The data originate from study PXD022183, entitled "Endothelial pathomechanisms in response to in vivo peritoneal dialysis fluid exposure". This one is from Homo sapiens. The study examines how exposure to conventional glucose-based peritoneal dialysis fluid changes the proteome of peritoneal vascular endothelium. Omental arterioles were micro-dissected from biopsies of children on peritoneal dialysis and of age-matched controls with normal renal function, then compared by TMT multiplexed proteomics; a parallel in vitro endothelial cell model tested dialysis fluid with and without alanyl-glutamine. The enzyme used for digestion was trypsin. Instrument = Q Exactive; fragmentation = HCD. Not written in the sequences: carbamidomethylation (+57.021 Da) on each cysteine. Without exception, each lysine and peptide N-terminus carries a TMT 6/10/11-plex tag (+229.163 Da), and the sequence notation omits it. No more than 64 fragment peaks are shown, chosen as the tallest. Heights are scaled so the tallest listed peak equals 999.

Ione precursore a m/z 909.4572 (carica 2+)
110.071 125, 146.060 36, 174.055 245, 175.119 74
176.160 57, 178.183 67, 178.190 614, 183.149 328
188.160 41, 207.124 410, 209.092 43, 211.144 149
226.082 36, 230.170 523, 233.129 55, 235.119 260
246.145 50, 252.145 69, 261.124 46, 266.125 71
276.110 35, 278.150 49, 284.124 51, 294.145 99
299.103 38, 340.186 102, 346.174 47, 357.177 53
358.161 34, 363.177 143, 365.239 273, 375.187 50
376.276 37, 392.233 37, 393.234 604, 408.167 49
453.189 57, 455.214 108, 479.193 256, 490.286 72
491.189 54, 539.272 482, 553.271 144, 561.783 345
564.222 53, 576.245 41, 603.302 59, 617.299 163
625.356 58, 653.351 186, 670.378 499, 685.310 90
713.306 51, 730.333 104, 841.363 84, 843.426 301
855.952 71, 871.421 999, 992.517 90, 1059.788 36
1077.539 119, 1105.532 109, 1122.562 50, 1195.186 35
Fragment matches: 246.15 = y2 +NL, 375.19 = y3 +E, 393.23 = b1 +Y, 490.29 = b2 +P, 653.35 = b3 +Y, 871.42 = b4 +W(diox), 1105.53 = b6 +PH, 553.27 = b6^2, 617.30 = b7^2 +Q, 357.18 = y3-H2O, 358.16 = y3-NH3, 365.24 = a1, 625.36 = a3, 843.43 = a4, 1077.54 = a6, 340.19 = int(PIE), 363.18 = int(PHQ), 453.19 = int(W(diox)PH), 479.19 = int(PYW(diox)), 576.25 = int(PYW(diox)P), 713.31 = int(PYW(diox)PH), 841.36 = int(PYW(diox)PHQ), 110.07 = immonium H, 230.17 = cleaved tag
Proposed sequence: YPYW(diox)PHQPIENL [high]
Modified residues: dioxidation on W4
Error: +0.6 ppm
Intensity explained: 47%
Bond coverage: 8 of 11
Measured neutral mass: 1816.900 Da
Order taken from the database: P5-H6, P8-I9, N11-L12